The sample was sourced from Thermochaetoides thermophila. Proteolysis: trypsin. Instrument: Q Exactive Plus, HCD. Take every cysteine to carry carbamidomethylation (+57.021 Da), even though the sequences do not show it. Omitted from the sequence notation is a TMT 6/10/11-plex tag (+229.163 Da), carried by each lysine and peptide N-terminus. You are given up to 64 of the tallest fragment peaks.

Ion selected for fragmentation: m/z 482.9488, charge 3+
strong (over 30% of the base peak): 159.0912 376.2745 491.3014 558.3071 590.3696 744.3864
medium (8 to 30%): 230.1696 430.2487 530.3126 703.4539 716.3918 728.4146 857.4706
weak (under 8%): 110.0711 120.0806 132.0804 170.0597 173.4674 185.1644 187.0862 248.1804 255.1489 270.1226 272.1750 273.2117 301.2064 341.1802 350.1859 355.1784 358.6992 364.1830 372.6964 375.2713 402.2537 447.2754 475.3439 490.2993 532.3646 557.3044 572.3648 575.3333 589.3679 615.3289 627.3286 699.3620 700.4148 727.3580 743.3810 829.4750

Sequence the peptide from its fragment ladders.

Precursor neutral mass is 1445.825 Da (m/z 482.9488, charge state 3+).

Reading the y ions from the C-terminus, with water plus a proton (19.018) as the start:
y1 376.2745: +357.2567 = K(+229.16)
y2 491.3014: +115.0269 = D
y3 590.3696: +99.0682 = V
y4 703.4539: +113.0843 = L/I
Final y -> MH+: 743.38 = a gap of unknown composition

Starting from a proton (1.007), the b series reads from the N-terminus:
b1 301.2064: +300.1991 = A with the terminal +229.16
b2 430.2487: +129.0423 = E
b3 558.3071: +128.0584 = Q
b4 744.3864: +186.0793 = W
b5 857.4706: +113.0842 = L/I
From the end of the b ladder to the whole peptide (MH+, less water): 571.35 = a gap of unknown composition

matched_peptide = AEQWLVDK; calculated_mass = 1445.828 Da. These steps cannot tell L from I.

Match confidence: 0.99
Peak identities:
* 159.0912 = imm(W)
* 230.1696 = whole tag
* 273.2117 = a1
* 301.2064 = b1
* 376.2745 = y1
* 402.2537 = a2
* 430.2487 = b2
* 491.3014 = y2
* 530.3126 = a3
* 558.3071 = b3
* 572.3648 = y3-H2O
* 590.3696 = y3
* 703.4539 = y4
* 716.3918 = a4
* 727.3580 = b4-NH3
* 744.3864 = b4
* 829.4750 = a5
* 857.4706 = b5